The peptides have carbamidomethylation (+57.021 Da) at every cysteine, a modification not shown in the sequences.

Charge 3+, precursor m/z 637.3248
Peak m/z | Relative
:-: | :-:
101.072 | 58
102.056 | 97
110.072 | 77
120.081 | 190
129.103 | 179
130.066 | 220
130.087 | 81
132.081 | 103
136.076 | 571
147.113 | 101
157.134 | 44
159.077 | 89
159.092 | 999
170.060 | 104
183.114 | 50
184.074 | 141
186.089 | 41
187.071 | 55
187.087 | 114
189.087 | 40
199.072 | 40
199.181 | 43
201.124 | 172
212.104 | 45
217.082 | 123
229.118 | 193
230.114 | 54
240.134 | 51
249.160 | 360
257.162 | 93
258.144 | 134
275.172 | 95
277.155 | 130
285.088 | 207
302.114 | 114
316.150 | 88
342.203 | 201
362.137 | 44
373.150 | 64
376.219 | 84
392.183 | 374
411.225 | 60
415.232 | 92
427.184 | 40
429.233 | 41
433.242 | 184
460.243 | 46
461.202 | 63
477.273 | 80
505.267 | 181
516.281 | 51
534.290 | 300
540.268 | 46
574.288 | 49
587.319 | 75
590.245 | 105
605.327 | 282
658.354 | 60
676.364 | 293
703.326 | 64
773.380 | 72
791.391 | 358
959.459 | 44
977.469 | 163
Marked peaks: y1 (147.113) | y2 (275.172) | y3 (376.219) | y4 (433.242) | y5 (534.290) | y6 (605.327) | y7 (676.364) | y8 (791.391) | y9 (977.469) | b2 (277.155) | b3 (392.183) | b4 (505.267) | y1-H2O (129.103) | y1-NH3 (130.087) | y2-H2O (257.162) | y2-NH3 (258.144) | y4-H2O (415.232) | y5-H2O (516.281) | y6-H2O (587.319) | y7-H2O (658.354) | y8-H2O (773.380) | y9-H2O (959.459) | a2 (249.160) | a4 (477.273) | internal-TG (159.077) | internal-LS-H2O (183.114) | internal-DA (187.071) | internal-SE-CO (189.087) | internal-SE-H2O (199.072) | internal-LS (201.124) | internal-TQ-H2O (212.104) | internal-SE (217.082) | internal-ID (229.118) | internal-TQ (230.114) | internal-WD (302.114) | internal-SEV (316.150) | internal-IDL (342.203) | internal-WDA (373.150) | internal-DLLS (429.233) | imm. Q (101.072) | imm. E (102.056) | imm. Y (136.076) | imm. W (159.092)
Putative IDs:
#1 YIDLLSEVWDAATGTQK - 0.99
Modifications: none
Molecular formula: C86H132N20O29
Theoretical neutral mass: 1908.9469 Da
Mass error: +3.0 ppm
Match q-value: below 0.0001
Measured neutral mass: 1908.953 Da
Residues whose order the peaks leave open: Y1-I2, L5-V8

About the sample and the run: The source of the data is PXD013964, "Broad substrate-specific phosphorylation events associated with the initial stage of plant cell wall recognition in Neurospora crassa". The sample was obtained from Neurospora crassa. The sample: strain: FGSC 2489; genotype: wild type; medium: Vogel's salts, pre-grown on 2% sucrose; treatment: D-galacturonic acid + L-rhamnose; dose: 1 mM each; time: 2 minute. Enzymatic digestion was performed using trypsin. Mass spectrometer used: Q Exactive.